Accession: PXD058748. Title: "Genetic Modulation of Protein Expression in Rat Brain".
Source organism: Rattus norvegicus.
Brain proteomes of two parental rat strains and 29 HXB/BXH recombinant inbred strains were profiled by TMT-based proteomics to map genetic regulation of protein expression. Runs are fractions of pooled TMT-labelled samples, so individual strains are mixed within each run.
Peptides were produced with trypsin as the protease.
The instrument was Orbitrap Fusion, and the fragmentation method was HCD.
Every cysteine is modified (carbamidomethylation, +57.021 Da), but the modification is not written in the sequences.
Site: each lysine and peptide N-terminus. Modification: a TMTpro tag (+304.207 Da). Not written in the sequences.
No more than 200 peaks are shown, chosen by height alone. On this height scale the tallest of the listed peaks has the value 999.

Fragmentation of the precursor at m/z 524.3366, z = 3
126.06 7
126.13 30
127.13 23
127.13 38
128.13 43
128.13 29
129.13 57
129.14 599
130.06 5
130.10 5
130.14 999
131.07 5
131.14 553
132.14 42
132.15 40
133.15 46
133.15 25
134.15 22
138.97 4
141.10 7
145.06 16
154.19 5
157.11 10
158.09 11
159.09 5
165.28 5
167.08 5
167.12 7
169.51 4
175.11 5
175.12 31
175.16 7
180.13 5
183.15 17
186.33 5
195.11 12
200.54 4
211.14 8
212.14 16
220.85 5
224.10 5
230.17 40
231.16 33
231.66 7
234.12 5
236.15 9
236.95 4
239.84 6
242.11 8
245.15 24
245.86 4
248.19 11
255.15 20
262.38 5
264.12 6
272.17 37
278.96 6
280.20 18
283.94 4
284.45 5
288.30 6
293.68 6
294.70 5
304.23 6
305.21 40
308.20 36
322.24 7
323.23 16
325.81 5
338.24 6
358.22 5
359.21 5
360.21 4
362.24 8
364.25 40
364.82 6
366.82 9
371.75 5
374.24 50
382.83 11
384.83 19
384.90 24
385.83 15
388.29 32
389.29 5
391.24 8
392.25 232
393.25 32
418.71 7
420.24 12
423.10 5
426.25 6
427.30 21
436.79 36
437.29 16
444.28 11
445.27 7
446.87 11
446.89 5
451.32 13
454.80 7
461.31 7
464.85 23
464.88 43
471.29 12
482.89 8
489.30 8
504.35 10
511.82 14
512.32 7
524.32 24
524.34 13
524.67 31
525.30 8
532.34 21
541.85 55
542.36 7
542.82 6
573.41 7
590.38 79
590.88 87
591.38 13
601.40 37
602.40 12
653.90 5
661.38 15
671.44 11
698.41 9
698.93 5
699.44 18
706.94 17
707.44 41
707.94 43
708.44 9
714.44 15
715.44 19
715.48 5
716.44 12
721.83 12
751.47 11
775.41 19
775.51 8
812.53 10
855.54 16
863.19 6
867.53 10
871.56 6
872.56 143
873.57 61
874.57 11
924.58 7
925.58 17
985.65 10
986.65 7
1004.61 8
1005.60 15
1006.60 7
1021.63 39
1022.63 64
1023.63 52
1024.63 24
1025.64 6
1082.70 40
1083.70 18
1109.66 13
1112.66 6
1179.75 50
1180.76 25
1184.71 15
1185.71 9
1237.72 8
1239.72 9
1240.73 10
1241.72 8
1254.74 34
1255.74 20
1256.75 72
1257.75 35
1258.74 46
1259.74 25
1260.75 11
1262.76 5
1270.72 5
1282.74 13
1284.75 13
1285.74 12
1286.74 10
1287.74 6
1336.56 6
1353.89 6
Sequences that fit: {"SPPIPAKPR": "secure"}
PTMs: only the fixed ones; Error: +1.8 ppm; Share of listed intensity explained: 68%; Bonds covered: 8 of 8; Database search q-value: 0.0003; Protein: Myelin-associated oligodendrocyte basic protein (Mobp, Q63327); Protein's organism: Rattus norvegicus; Measured neutral mass: 1569.988 Da
Assignments: tag reporter 126.13, tag reporter 127.13, tag reporter 127.13, tag reporter 128.13, tag reporter 128.13, tag reporter 129.13, tag reporter 129.14, tag reporter 130.14, tag reporter 131.14, tag reporter 132.14, tag reporter 132.15, tag reporter 133.15, tag reporter 133.15, tag reporter 134.15, y1-18 157.11, y1-17 158.09, y1 175.12, y2-17 255.15, y2 272.17, tag ion 305.21, int(PPI) 308.20, a1 364.25, b1 392.25, b1+i 393.25, y5^2 436.79, y5^2+i 437.29, a2 461.31, b2-18 471.29, b2 489.30, parent^3 524.34, y7^2 541.85, y7^2+i 542.36, y8^2 590.38, y8^2+i 590.88, y8^2+2i 591.38, int(PAK) 601.40, int(PAK)+i 602.40, a4 671.44, b4 699.44, y4 775.51, y5-17 855.54, b6 867.53, y5 872.56, y5+i 873.57, y5+2i 874.57, y6 985.65, y6+i 986.65, y7 1082.70, y7+i 1083.70, y8 1179.75, y8+i 1180.76